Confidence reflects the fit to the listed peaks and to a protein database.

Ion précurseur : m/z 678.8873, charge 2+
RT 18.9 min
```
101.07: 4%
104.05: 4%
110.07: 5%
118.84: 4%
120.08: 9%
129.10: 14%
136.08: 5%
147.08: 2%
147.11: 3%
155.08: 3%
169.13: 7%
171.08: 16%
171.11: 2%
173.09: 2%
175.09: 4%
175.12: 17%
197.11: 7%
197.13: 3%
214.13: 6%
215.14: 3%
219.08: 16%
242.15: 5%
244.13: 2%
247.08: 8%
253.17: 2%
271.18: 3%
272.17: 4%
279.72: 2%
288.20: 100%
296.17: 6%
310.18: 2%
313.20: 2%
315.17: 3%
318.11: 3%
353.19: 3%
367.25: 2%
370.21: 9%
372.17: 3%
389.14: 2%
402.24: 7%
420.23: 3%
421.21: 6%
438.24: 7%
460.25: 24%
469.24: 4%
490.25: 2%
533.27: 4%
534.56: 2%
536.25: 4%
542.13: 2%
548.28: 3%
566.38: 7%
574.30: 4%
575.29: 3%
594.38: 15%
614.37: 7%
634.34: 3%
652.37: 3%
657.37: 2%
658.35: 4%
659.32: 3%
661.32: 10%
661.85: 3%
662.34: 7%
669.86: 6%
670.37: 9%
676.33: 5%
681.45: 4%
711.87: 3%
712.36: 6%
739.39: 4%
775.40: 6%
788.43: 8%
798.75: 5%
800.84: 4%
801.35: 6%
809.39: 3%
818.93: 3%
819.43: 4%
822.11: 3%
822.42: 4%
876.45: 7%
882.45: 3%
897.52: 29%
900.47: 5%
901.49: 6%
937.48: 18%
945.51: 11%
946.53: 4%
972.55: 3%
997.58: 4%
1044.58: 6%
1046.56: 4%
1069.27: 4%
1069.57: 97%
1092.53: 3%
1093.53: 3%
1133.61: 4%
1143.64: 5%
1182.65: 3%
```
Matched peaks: 171.11 is internal GL, 175.12 is y1, 197.11 is b2-NH3, 214.13 is b2, 271.18 is y2-NH3, 288.20 is y2, 296.17 is b3-NH3, 313.20 is b3, 389.14 is internal TDGD, 460.25 is y4, 575.29 is y5, 670.37 is p-NH3^2, 676.33 is y6, 681.45 is b7, 775.40 is y7, 897.52 is b9, 945.51 is y9, 1044.58 is y10, 1069.57 is b11, 1143.64 is y11, 1182.65 is b12
ID: GRVVGLVTDGDLR
Conf.: 99%
Lower-ranked matches: none close
Calculated mass: 1355.7521 Da; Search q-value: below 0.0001; Species: Acididesulfobacillus acetoxydans; Neutral mass: 1355.760 Da; Residues the ladder does not order: G1-R2, G5-L6, G10-D11

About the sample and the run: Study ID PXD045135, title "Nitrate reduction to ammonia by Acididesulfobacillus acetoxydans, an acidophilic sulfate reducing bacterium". The sample comes from Acididesulfobacillus acetoxydans. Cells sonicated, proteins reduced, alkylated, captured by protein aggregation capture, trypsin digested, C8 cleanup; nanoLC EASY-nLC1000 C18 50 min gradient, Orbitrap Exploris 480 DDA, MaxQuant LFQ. Sample details: strain: DSM 29876; material: cells; medium: anoxic basal medium with glycerol and yeast extract; time: mid-exponential phase; treatment: nitrate as electron acceptor (20 mM nitrate). The digesting enzyme was trypsin. Fragmentation was carried out by HCD, with Orbitrap Exploris 480 as the instrument.